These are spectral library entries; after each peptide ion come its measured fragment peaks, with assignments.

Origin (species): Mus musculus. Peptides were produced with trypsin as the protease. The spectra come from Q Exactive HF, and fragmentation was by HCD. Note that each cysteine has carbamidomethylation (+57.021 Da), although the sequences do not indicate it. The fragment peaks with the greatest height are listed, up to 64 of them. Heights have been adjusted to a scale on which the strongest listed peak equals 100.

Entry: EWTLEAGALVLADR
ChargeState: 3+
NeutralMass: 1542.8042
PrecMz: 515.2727
peakList:
- {Mz: 120.081, h: 6}
- {Mz: 129.102, h: 4}
- {Mz: 130.065, h: 14}
- {Mz: 132.080, h: 2}
- {Mz: 136.075, h: 7}
- {Mz: 143.117, h: 2}
- {Mz: 147.112, h: 2}
- {Mz: 157.060, h: 7}
- {Mz: 157.132, h: 6, annotation: "int AL-CO"}
- {Mz: 158.092, h: 7, annotation: "y1-NH3"}
- {Mz: 159.077, h: 2, annotation: "int AD-CO"}
- {Mz: 159.090, h: 9, annotation: "immonium W"}
- {Mz: 173.091, h: 3}
- {Mz: 175.118, h: 57, annotation: "y1"}
- {Mz: 185.127, h: 7, annotation: "int AL"}
- {Mz: 185.164, h: 22, annotation: "int LV-CO"}
- {Mz: 187.069, h: 3, annotation: "int AD"}
- {Mz: 187.086, h: 2}
- {Mz: 187.143, h: 12, annotation: "int TL-CO"}
- {Mz: 203.101, h: 3}
- {Mz: 213.158, h: 12, annotation: "int LV"}
- {Mz: 215.139, h: 9, annotation: "int TL"}
- {Mz: 221.868, h: 4}
- {Mz: 221.893, h: 3}
- {Mz: 242.149, h: 3, annotation: "int GAL"}
- {Mz: 243.132, h: 5, annotation: "int LE"}
- {Mz: 251.102, h: 2}
- {Mz: 258.108, h: 2, annotation: "int EAG"}
- {Mz: 270.124, h: 9}
- {Mz: 273.118, h: 12, annotation: "y2-NH3"}
- {Mz: 288.132, h: 7, annotation: "a2"}
- {Mz: 290.144, h: 9, annotation: "y2"}
- {Mz: 298.116, h: 7, annotation: "b2-H2O"}
- {Mz: 304.983, h: 2}
- {Mz: 316.129, h: 3, annotation: "b2"}
- {Mz: 329.143, h: 3, annotation: "int EAGA"}
- {Mz: 344.152, h: 5, annotation: "y3-NH3"}
- {Mz: 361.181, h: 50, annotation: "y3"}
- {Mz: 370.107, h: 2}
- {Mz: 381.154, h: 3}
- {Mz: 399.166, h: 14, annotation: "b3-H2O"}
- {Mz: 417.176, h: 5, annotation: "b3"}
- {Mz: 441.142, h: 3}
- {Mz: 457.236, h: 6, annotation: "y4-NH3"}
- {Mz: 466.241, h: 3}
- {Mz: 474.265, h: 100, annotation: "y4"}
- {Mz: 494.238, h: 3}
- {Mz: 512.246, h: 9, annotation: "b4-H2O"}
- {Mz: 525.266, h: 2}
- {Mz: 573.334, h: 56, annotation: "y5"}
- {Mz: 641.289, h: 6, annotation: "b5-H2O"}
- {Mz: 659.299, h: 3, annotation: "b5"}
- {Mz: 686.418, h: 12, annotation: "y6"}
- {Mz: 687.413, h: 5}
- {Mz: 712.327, h: 5, annotation: "b6-H2O"}
- {Mz: 769.347, h: 7, annotation: "b7-H2O"}
- {Mz: 770.363, h: 2}
- {Mz: 787.361, h: 6, annotation: "b7"}
- {Mz: 788.355, h: 2}
- {Mz: 814.463, h: 6, annotation: "y8"}
- {Mz: 822.370, h: 2}
- {Mz: 840.383, h: 7, annotation: "b8-H2O"}
- {Mz: 858.393, h: 6, annotation: "b8"}
- {Mz: 885.507, h: 6, annotation: "y9"}
Assignment confidence: confident

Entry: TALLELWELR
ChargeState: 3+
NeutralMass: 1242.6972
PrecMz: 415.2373
peakList:
- {Mz: 120.080, h: 5}
- {Mz: 129.101, h: 3}
- {Mz: 130.065, h: 18}
- {Mz: 130.086, h: 3}
- {Mz: 132.081, h: 20}
- {Mz: 132.101, h: 4}
- {Mz: 141.102, h: 3}
- {Mz: 142.065, h: 2}
- {Mz: 145.097, h: 28, annotation: "a2"}
- {Mz: 147.112, h: 4}
- {Mz: 156.113, h: 4}
- {Mz: 157.133, h: 8, annotation: "int AL-CO"}
- {Mz: 158.092, h: 14, annotation: "y1-NH3"}
- {Mz: 159.076, h: 3}
- {Mz: 159.091, h: 100, annotation: "immonium W"}
- {Mz: 160.076, h: 2}
- {Mz: 170.059, h: 23}
- {Mz: 170.508, h: 2}
- {Mz: 173.091, h: 30, annotation: "b2"}
- {Mz: 175.118, h: 44, annotation: "y1"}
- {Mz: 185.127, h: 3, annotation: "int AL"}
- {Mz: 187.086, h: 9}
- {Mz: 197.127, h: 9}
- {Mz: 199.179, h: 19, annotation: "int LL-CO"}
- {Mz: 201.952, h: 2}
- {Mz: 213.085, h: 2}
- {Mz: 215.138, h: 12, annotation: "int LE-CO"}
- {Mz: 222.937, h: 2}
- {Mz: 227.174, h: 14, annotation: "int LL"}
- {Mz: 241.153, h: 4}
- {Mz: 243.134, h: 15, annotation: "int LE"}
- {Mz: 260.195, h: 2}
- {Mz: 268.164, h: 8, annotation: "b3-H2O"}
- {Mz: 271.175, h: 10, annotation: "y2-NH3"}
- {Mz: 284.123, h: 2}
- {Mz: 286.174, h: 35, annotation: "b3"}
- {Mz: 288.202, h: 56, annotation: "y2"}
- {Mz: 293.651, h: 4, annotation: "y4-NH3 2+"}
- {Mz: 294.149, h: 2}
- {Mz: 298.210, h: 8, annotation: "int ALL"}
- {Mz: 301.095, h: 2}
- {Mz: 302.132, h: 3}
- {Mz: 304.959, h: 3}
- {Mz: 311.195, h: 2}
- {Mz: 326.168, h: 7}
- {Mz: 344.179, h: 4}
- {Mz: 344.976, h: 22}
- {Mz: 354.236, h: 3}
- {Mz: 356.216, h: 4, annotation: "int LLE"}
- {Mz: 382.207, h: 2}
- {Mz: 397.041, h: 2}
- {Mz: 397.208, h: 9}
- {Mz: 398.201, h: 2}
- {Mz: 399.241, h: 4}
- {Mz: 400.221, h: 2, annotation: "y3-NH3"}
- {Mz: 417.244, h: 50, annotation: "y3"}
- {Mz: 510.288, h: 8, annotation: "b5-H2O"}
- {Mz: 528.302, h: 3, annotation: "b5"}
- {Mz: 586.287, h: 3}
- {Mz: 603.322, h: 40, annotation: "y4"}
- {Mz: 703.174, h: 2}
- {Mz: 716.405, h: 4, annotation: "y5"}
- {Mz: 778.227, h: 2}
- {Mz: 845.445, h: 3, annotation: "y6"}
Assignment confidence: confident

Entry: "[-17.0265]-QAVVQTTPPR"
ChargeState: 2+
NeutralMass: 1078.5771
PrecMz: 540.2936
peakList:
- {Mz: 120.081, h: 28}
- {Mz: 129.102, h: 60}
- {Mz: 130.086, h: 33}
- {Mz: 136.075, h: 100}
- {Mz: 147.112, h: 48}
- {Mz: 157.132, h: 8}
- {Mz: 158.091, h: 8, annotation: "y1-NH3"}
- {Mz: 159.076, h: 7}
- {Mz: 171.148, h: 12}
- {Mz: 175.118, h: 46, annotation: "y1"}
- {Mz: 181.109, h: 18}
- {Mz: 185.091, h: 11}
- {Mz: 185.164, h: 17}
- {Mz: 187.143, h: 27}
- {Mz: 199.179, h: 8}
- {Mz: 201.086, h: 10}
- {Mz: 209.103, h: 40}
- {Mz: 212.102, h: 17}
- {Mz: 213.086, h: 8}
- {Mz: 213.158, h: 14}
- {Mz: 228.133, h: 23}
- {Mz: 230.112, h: 7}
- {Mz: 234.143, h: 10}
- {Mz: 249.158, h: 32}
- {Mz: 254.149, h: 16, annotation: "a3"}
- {Mz: 258.142, h: 7}
- {Mz: 262.126, h: 7}
- {Mz: 263.082, h: 13}
- {Mz: 272.170, h: 13, annotation: "y2"}
- {Mz: 277.154, h: 9, annotation: "y5-H2O 2+"}
- {Mz: 280.138, h: 11}
- {Mz: 282.143, h: 23, annotation: "b3"}
- {Mz: 291.166, h: 7}
- {Mz: 341.187, h: 8, annotation: "y6-H2O 2+"}
- {Mz: 351.209, h: 7}
- {Mz: 352.195, h: 20, annotation: "y3-NH3"}
- {Mz: 353.217, h: 21, annotation: "a4"}
- {Mz: 361.243, h: 7}
- {Mz: 362.114, h: 7}
- {Mz: 369.223, h: 72, annotation: "y3"}
- {Mz: 379.205, h: 12}
- {Mz: 381.212, h: 13, annotation: "b4"}
- {Mz: 382.209, h: 8}
- {Mz: 465.226, h: 8}
- {Mz: 470.270, h: 33, annotation: "y4"}
- {Mz: 486.298, h: 9}
- {Mz: 492.289, h: 11}
- {Mz: 515.252, h: 8}
- {Mz: 527.293, h: 9}
- {Mz: 552.259, h: 25}
- {Mz: 571.318, h: 68, annotation: "y5"}
- {Mz: 591.357, h: 10}
- {Mz: 602.282, h: 10}
- {Mz: 628.295, h: 10}
- {Mz: 670.374, h: 7}
- {Mz: 681.366, h: 13, annotation: "y6-H2O"}
- {Mz: 682.350, h: 17, annotation: "y6-NH3"}
- {Mz: 699.377, h: 54, annotation: "y6"}
- {Mz: 732.387, h: 7}
- {Mz: 798.444, h: 14, annotation: "y7"}
- {Mz: 803.428, h: 21}
- {Mz: 804.421, h: 8}
- {Mz: 872.539, h: 11}
- {Mz: 943.571, h: 7}
Assignment confidence: confident

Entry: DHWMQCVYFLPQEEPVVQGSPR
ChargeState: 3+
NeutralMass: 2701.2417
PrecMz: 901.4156
peakList:
- {Mz: 120.080, h: 49, annotation: "immonium F"}
- {Mz: 129.102, h: 9}
- {Mz: 130.086, h: 3}
- {Mz: 136.075, h: 44, annotation: "immonium Y"}
- {Mz: 147.112, h: 7}
- {Mz: 159.091, h: 3, annotation: "immonium W"}
- {Mz: 169.133, h: 7, annotation: "int PV-CO"}
- {Mz: 175.118, h: 6, annotation: "y1"}
- {Mz: 184.108, h: 3}
- {Mz: 197.128, h: 9, annotation: "int PV"}
- {Mz: 198.123, h: 10, annotation: "int PQ-CO"}
- {Mz: 212.102, h: 9}
- {Mz: 213.086, h: 3}
- {Mz: 221.938, h: 8}
- {Mz: 226.117, h: 49, annotation: "int PQ"}
- {Mz: 228.134, h: 7, annotation: "int VQ"}
- {Mz: 243.133, h: 8}
- {Mz: 244.164, h: 6}
- {Mz: 253.093, h: 13, annotation: "b2"}
- {Mz: 258.107, h: 3, annotation: "int QE"}
- {Mz: 272.171, h: 9, annotation: "y2"}
- {Mz: 283.142, h: 5}
- {Mz: 311.171, h: 3}
- {Mz: 355.159, h: 30, annotation: "int PQE"}
- {Mz: 387.147, h: 3, annotation: "int QEE"}
- {Mz: 416.222, h: 17, annotation: "y4"}
- {Mz: 420.237, h: 6, annotation: "y8 2+"}
- {Mz: 429.653, h: 6, annotation: "b6 2+"}
- {Mz: 433.681, h: 8}
- {Mz: 439.170, h: 22, annotation: "b3"}
- {Mz: 456.204, h: 6}
- {Mz: 467.175, h: 6}
- {Mz: 479.186, h: 5, annotation: "b7 2+"}
- {Mz: 484.201, h: 27, annotation: "int PQEE"}
- {Mz: 544.279, h: 15, annotation: "y5"}
- {Mz: 560.718, h: 3, annotation: "b8 2+"}
- {Mz: 570.211, h: 11, annotation: "b4"}
- {Mz: 643.348, h: 15, annotation: "y6"}
- {Mz: 644.342, h: 3}
- {Mz: 653.320, h: 6, annotation: "y12-NH3 2+"}
- {Mz: 661.835, h: 24, annotation: "y12 2+"}
- {Mz: 698.268, h: 18, annotation: "b5"}
- {Mz: 742.418, h: 6, annotation: "y7"}
- {Mz: 767.287, h: 7}
- {Mz: 839.469, h: 100, annotation: "y8"}
- {Mz: 858.296, h: 22, annotation: "b6"}
- {Mz: 866.351, h: 13}
- {Mz: 869.411, h: 6}
- {Mz: 929.372, h: 6, annotation: "a7"}
- {Mz: 957.365, h: 35, annotation: "b7"}
- {Mz: 968.512, h: 26, annotation: "y9"}
- {Mz: 1001.550, h: 3}
- {Mz: 1092.429, h: 5, annotation: "a8"}
- {Mz: 1097.551, h: 40, annotation: "y10"}
- {Mz: 1120.424, h: 43, annotation: "b8"}
- {Mz: 1122.444, h: 8}
- {Mz: 1208.579, h: 5, annotation: "y11-NH3"}
- {Mz: 1225.616, h: 10, annotation: "y11"}
- {Mz: 1226.601, h: 7}
- {Mz: 1239.494, h: 6, annotation: "a9"}
- {Mz: 1267.492, h: 35, annotation: "b9"}
- {Mz: 1322.664, h: 90, annotation: "y12"}
- {Mz: 1380.574, h: 19, annotation: "b10"}
- {Mz: 1382.606, h: 4}
Assignment confidence: confident